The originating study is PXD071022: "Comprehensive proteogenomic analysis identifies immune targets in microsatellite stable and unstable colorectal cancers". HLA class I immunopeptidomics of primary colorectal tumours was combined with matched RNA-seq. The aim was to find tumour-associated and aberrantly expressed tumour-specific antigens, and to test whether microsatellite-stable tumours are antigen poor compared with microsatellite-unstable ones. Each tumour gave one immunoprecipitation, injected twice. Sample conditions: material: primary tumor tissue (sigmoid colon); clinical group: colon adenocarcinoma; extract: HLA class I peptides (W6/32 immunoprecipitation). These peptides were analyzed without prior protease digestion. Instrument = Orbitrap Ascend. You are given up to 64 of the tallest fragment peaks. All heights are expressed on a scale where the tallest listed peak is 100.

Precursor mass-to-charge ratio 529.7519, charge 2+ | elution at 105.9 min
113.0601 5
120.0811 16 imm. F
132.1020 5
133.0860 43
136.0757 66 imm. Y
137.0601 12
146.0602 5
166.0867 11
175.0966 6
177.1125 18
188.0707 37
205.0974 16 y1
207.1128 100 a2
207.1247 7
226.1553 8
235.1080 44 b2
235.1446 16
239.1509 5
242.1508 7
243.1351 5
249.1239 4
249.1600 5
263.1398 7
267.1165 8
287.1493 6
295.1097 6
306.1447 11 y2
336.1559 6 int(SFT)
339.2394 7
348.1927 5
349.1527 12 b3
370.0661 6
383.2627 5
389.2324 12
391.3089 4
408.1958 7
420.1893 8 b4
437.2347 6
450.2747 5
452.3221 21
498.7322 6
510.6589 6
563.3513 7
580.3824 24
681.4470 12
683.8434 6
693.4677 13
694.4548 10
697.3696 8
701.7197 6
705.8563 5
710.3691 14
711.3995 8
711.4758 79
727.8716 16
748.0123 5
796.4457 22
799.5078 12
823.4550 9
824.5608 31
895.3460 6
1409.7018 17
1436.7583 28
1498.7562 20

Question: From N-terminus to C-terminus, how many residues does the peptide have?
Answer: The peptide is 9 residues long.

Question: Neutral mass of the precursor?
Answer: Applying (m/z − 1.00728) × 2 yields 1057.489 Da.

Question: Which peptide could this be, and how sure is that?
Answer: AYNAVSFTW
Assignment confidence: 0.98
Close rivals: none close
Apparently also in the isolation window: AYLPKILQI/2 at m/z 529.83, with y1 132.1020, b3 348.1927, y6 711.4758, b7 799.5078, y7 824.5608